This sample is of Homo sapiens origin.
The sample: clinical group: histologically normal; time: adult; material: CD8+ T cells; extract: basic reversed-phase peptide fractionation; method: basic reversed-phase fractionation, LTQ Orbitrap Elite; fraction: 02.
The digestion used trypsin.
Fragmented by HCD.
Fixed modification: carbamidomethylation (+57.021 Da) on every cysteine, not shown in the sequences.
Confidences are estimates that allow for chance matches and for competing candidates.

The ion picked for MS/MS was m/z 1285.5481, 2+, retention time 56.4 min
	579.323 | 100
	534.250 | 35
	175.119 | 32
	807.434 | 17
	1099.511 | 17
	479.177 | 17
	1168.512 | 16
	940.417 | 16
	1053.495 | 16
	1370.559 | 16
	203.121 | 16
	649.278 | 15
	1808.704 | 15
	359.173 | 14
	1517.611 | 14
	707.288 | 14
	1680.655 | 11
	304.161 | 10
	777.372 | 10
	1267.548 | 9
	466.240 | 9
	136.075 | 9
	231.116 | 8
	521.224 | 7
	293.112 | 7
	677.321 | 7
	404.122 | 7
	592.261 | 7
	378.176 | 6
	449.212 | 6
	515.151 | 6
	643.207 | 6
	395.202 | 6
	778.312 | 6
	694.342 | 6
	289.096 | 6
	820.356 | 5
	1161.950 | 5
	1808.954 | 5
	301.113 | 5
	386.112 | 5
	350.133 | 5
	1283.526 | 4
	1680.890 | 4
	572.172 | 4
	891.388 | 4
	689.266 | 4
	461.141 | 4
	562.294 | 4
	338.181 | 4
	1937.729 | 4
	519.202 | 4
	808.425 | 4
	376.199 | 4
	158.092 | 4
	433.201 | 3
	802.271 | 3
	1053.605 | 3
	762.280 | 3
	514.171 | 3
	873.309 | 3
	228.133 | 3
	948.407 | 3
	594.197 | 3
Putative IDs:
- MVQCNEGAYFSDDIYKDTEER, probability 0.99
Modified residues: only the fixed ones | Theoretical neutral mass: 2569.0737 Da | From protein: GTPase IMAP family member 7 (GIMAP7, Q8NHV1) | Location: 192-212 | Species: Homo sapiens | Observed mass: 2569.082 Da | Order not fixed by the main ion series: M1-V2, N5-Y15
Fragment matches: 175.119 -> y1 +R, 304.161 -> y2 +E, 433.201 -> y3 +E, 534.250 -> y4 +T, 649.278 -> y5 +D, 777.372 -> y6 +K, 231.116 -> b2 +MV, 359.173 -> b3 +Q, 519.202 -> b4 +C, 158.092 -> y1-NH3, 203.121 -> a2, 301.113 -> int. NEG, 350.133 -> int. FSD, 386.112 -> int. CNE-H2O, 404.122 -> int. CNE, 461.141 -> int. CNEG, 136.075 -> imm Y